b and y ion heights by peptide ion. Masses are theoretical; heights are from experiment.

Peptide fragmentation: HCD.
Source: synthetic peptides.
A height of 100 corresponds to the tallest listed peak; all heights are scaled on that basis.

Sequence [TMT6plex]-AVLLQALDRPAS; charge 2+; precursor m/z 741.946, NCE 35
<pre>
1182.684 ... 8.00 <y11>
1083.616 ... 13.00 <y10>
1053.651 ... 16.00 <b8>
970.532 ... 15.00 <y9>
938.624 ... 6.00 <b7>
857.448 ... 14.00 <y8>
825.540 ... 26.00 <b6>
754.502 ... 29.00 <b5>
729.389 ... 12.00 <y7>
626.444 ... 43.99 <b4>
605.379 ... 28.00 <b9 2+>
545.268 ... 6.00 <y5>
513.360 ... 79.00 <b3>
430.241 ... 83.98 <y4>
400.276 ... 75.00 <b2>
301.207 ... 100.00 <b1>
274.140 ... 48.00 <y3>
</pre>

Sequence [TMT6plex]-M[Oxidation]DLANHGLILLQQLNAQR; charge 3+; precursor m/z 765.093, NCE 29
<pre>
1366.817 ... 22.00 <y12>
1309.795 ... 13.00 <y11>
1210.645 ... 2.00 <b9>
1196.711 ... 37.99 <y10>
1097.561 ... 2.00 <b8>
1083.627 ... 71.00 <y9>
996.051 ... 1.00 <b16 2+>
984.477 ... 1.00 <b7>
970.543 ... 62.99 <y8>
960.532 ... 2.00 <b15 2+>
927.456 ... 4.00 <b6>
903.511 ... 2.00 <b14 2+>
901.523 ... 2.00 <y16 2+>
857.459 ... 54.00 <y7>
846.969 ... 6.00 <b13 2+>
790.397 ... 31.01 <b5>
782.940 ... 6.00 <b12 2+>
752.441 ... 4.00 <y13 2+>
729.400 ... 26.00 <y6>
718.910 ... 11.00 <b11 2+>
676.354 ... 6.00 <b4>
662.368 ... 32.01 <b10 2+>
605.826 ... 62.01 <b9 2+>
605.317 ... 5.00 <b3>
601.342 ... 15.00 <y5>
549.284 ... 91.99 <b8 2+>
492.742 ... 100.00 <b7 2+>
492.233 ... 8.00 <b2>
488.258 ... 14.00 <y4>
464.231 ... 23.00 <b6 2+>
429.233 ... 1.00 <y7 2+>
374.215 ... 8.00 <y3>
303.178 ... 3.00 <y2>
175.119 ... 8.00 <y1>
</pre>

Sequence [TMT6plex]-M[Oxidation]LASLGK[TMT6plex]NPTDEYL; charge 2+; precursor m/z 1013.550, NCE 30
<pre>
1649.895 ... 5.00 <y13>
1536.811 ... 8.00 <y12>
1465.774 ... 12.00 <y11>
1378.742 ... 6.00 <y10>
1289.765 ... 7.00 <b8>
1265.657 ... 21.00 <y9>
1208.636 ... 5.00 <y8>
1175.722 ... 4.00 <b7>
948.003 ... 37.99 <b13 2+>
866.471 ... 48.00 <b12 2+>
851.378 ... 4.00 <y7>
825.451 ... 3.00 <y13 2+>
818.464 ... 3.00 <b6>
801.950 ... 100.00 <b11 2+>
761.443 ... 10.00 <b5>
744.436 ... 14.00 <b10 2+>
737.335 ... 15.00 <y6>
693.913 ... 2.00 <b9 2+>
648.359 ... 8.00 <b4>
645.386 ... 35.01 <b8 2+>
588.365 ... 10.00 <b7 2+>
561.327 ... 15.00 <b3>
490.290 ... 13.00 <b2>
377.206 ... 22.00 <b1>
295.165 ... 3.00 <y2>
</pre>

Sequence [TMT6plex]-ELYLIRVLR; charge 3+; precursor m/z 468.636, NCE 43
<pre>
1045.688 ... 2.00 <y8>
932.604 ... 2.00 <y7>
861.528 ... 3.00 <b5>
769.541 ... 2.00 <y6>
748.444 ... 17.00 <b4>
656.457 ... 2.00 <y5>
635.360 ... 68.99 <b3>
558.853 ... 5.00 <b7 2+>
543.373 ... 2.00 <y4>
523.348 ... 27.00 <y8 2+>
509.318 ... 27.00 <b6 2+>
472.297 ... 100.00 <b2>
466.806 ... 8.00 <y7 2+>
387.271 ... 30.00 <y3>
385.274 ... 4.00 <y6 2+>
359.213 ... 70.02 <b1>
328.732 ... 5.00 <y5 2+>
288.203 ... 13.00 <y2>
272.190 ... 4.00 <y4 2+>
175.119 ... 79.98 <y1>
</pre>

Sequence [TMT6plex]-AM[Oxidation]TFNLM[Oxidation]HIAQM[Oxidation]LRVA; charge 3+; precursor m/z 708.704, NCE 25
<pre>
1070.521 ... 20.00 <b7>
1054.583 ... 20.00 <y9>
923.486 ... 20.00 <b6>
917.524 ... 30.00 <y8>
890.443 ... 10.00 <b13 2+>
810.402 ... 20.00 <b5>
804.440 ... 100.00 <y7>
760.384 ... 10.00 <b11 2+>
733.403 ... 20.00 <y6>
696.359 ... 39.99 <b4>
660.836 ... 89.99 <b9 2+>
604.294 ... 89.99 <b8 2+>
601.313 ... 20.00 <y10 2+>
527.795 ... 39.99 <y9 2+>
</pre>

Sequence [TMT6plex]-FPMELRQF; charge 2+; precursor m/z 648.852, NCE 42
<pre>
920.466 ... 62.99 <y7>
847.459 ... 16.00 <b5>
823.413 ... 8.00 <y6>
734.374 ... 68.02 <b4>
692.373 ... 10.00 <y5>
605.332 ... 32.01 <b3>
563.330 ... 47.00 <y4>
502.283 ... 14.00 <b6 2+>
474.291 ... 11.00 <b2>
450.246 ... 10.00 <y3>
377.239 ... 100.00 <b1>
294.145 ... 6.00 <y2>
166.086 ... 10.00 <y1>
</pre>

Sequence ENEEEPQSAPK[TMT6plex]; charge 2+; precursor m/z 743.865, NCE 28
<pre>
1114.594 ... 3.00 <y8>
1014.401 ... 6.00 <b9>
985.552 ... 6.00 <y7>
943.364 ... 3.00 <b8>
856.509 ... 100.00 <y6>
759.456 ... 4.00 <y5>
631.398 ... 21.00 <y4>
631.221 ... 18.99 <b5>
622.322 ... 1.00 <y9 2+>
544.366 ... 17.00 <y3>
502.178 ... 10.00 <b4>
493.279 ... 4.00 <y7 2+>
473.328 ... 87.01 <y2>
428.758 ... 43.99 <y6 2+>
376.276 ... 5.00 <y1>
373.135 ... 9.00 <b3>
244.093 ... 5.00 <b2>
</pre>

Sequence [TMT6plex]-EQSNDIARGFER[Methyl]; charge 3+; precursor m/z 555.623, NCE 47
<pre>
987.494 ... 2.00 <b7>
916.457 ... 3.00 <b6>
803.373 ... 50.00 <b5>
738.868 ... 1.00 <b11 2+>
688.346 ... 13.00 <b4>
653.829 ... 4.00 <y11 2+>
600.812 ... 2.00 <b9 2+>
589.799 ... 3.00 <y10 2+>
574.303 ... 18.01 <b3>
572.301 ... 3.00 <b8 2+>
522.267 ... 46.00 <y4>
489.262 ... 4.00 <y8 2+>
487.271 ... 39.99 <b2>
465.246 ... 6.00 <y3>
431.748 ... 64.01 <y7 2+>
375.206 ... 9.00 <y6 2+>
359.213 ... 46.00 <b1>
339.688 ... 5.00 <y5 2+>
318.177 ... 8.00 <y2>
189.135 ... 100.00 <y1>
</pre>

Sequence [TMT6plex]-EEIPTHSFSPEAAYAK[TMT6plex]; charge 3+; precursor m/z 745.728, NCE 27
<pre>
1299.678 ... 9.00 <y10>
1257.631 ... 7.00 <b9>
1212.646 ... 11.00 <y9>
1170.599 ... 3.00 <b8>
1065.578 ... 28.00 <y8>
1023.531 ... 3.00 <b7>
978.546 ... 81.98 <y7>
936.499 ... 8.00 <b6>
930.454 ... 4.00 <b15 2+>
894.936 ... 7.00 <b14 2+>
881.493 ... 10.00 <y6>
874.464 ... 2.00 <y14 2+>
817.922 ... 4.00 <y13 2+>
813.404 ... 30.00 <b13 2+>
799.440 ... 28.00 <b5>
777.885 ... 31.01 <b12 2+>
769.396 ... 3.00 <y12 2+>
752.450 ... 26.00 <y5>
742.367 ... 29.00 <b11 2+>
718.872 ... 7.00 <y11 2+>
698.392 ... 2.00 <b4>
681.413 ... 39.99 <y4>
677.846 ... 4.00 <b10 2+>
629.319 ... 100.00 <b9 2+>
610.376 ... 47.00 <y3>
606.827 ... 2.00 <y9 2+>
601.339 ... 24.00 <b3>
585.803 ... 26.00 <b8 2+>
533.293 ... 5.00 <y8 2+>
512.269 ... 75.00 <b7 2+>
489.777 ... 28.00 <y7 2+>
488.255 ... 8.00 <b2>
468.753 ... 37.01 <b6 2+>
447.313 ... 37.99 <y2>
376.276 ... 22.00 <y1>
359.213 ... 2.00 <b1>
</pre>

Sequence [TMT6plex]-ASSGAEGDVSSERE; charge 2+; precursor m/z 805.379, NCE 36
<pre>
1306.596 ... 10.00 <b12>
1222.518 ... 14.00 <y12>
1135.486 ... 9.00 <y11>
1090.521 ... 9.00 <b10>
1003.489 ... 11.00 <b9>
904.421 ... 93.99 <b8>
878.385 ... 11.00 <y8>
732.373 ... 40.99 <b6>
731.852 ... 23.00 <b13 2+>
706.337 ... 100.00 <y6>
607.268 ... 7.00 <y5>
603.330 ... 24.00 <b5>
532.293 ... 8.00 <b4>
475.271 ... 9.00 <b3>
388.239 ... 12.00 <b2>
304.162 ... 13.00 <y2>
</pre>

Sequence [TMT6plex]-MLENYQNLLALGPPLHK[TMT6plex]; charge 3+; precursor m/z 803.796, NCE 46
<pre>
1235.629 ... 3.00 <b8>
1122.545 ... 18.01 <b7>
1061.667 ... 1.00 <y8>
1008.502 ... 15.00 <b6>
990.630 ... 2.00 <y7>
880.444 ... 29.00 <b5>
877.546 ... 8.00 <y6>
820.524 ... 12.00 <y5>
723.471 ... 26.00 <y4>
717.380 ... 100.00 <b4>
626.419 ... 11.00 <y3>
603.337 ... 50.98 <b3>
513.335 ... 58.98 <y2>
474.295 ... 45.00 <b2>
439.276 ... 1.00 <y6 2+>
410.766 ... 10.00 <y5 2+>
376.276 ... 64.01 <y1>
362.239 ... 6.00 <y4 2+>
361.211 ... 40.99 <b1>
313.713 ... 5.00 <y3 2+>
257.171 ... 25.00 <y2 2+>
</pre>

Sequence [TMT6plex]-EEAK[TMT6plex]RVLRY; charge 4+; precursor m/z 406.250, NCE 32
<pre>
642.906 ... 5.00 <b7 2+>
550.335 ... 52.00 <y4>
488.255 ... 100.00 <b2>
458.779 ... 36.01 <b4 2+>
451.266 ... 45.00 <y3>
428.940 ... 25.00 <b7 3+>
421.929 ... 30.00 <y8 3+>
391.245 ... 11.00 <b6 3+>
378.915 ... 47.00 <y7 3+>
359.213 ... 50.98 <b1>
358.222 ... 27.00 <b5 3+>
353.722 ... 5.00 <y5 2+>
338.182 ... 9.00 <y2>
182.081 ... 7.00 <y1>
</pre>

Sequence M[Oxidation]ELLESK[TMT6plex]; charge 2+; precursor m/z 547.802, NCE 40
<pre>
818.518 ... 18.01 <y5>
705.434 ... 56.01 <y4>
592.350 ... 81.98 <y3>
463.308 ... 100.00 <y2>
390.169 ... 68.99 <b3>
376.276 ... 41.99 <y1>
277.085 ... 71.00 <b2>
</pre>

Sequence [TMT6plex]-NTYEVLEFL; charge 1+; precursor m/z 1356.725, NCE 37
<pre>
1078.562 ... 11.00 <b7>
949.519 ... 16.00 <b6>
836.435 ... 36.01 <b5>
737.367 ... 100.00 <b4>
608.324 ... 22.00 <b3>
445.261 ... 24.00 <b2>
344.213 ... 17.00 <b1>
</pre>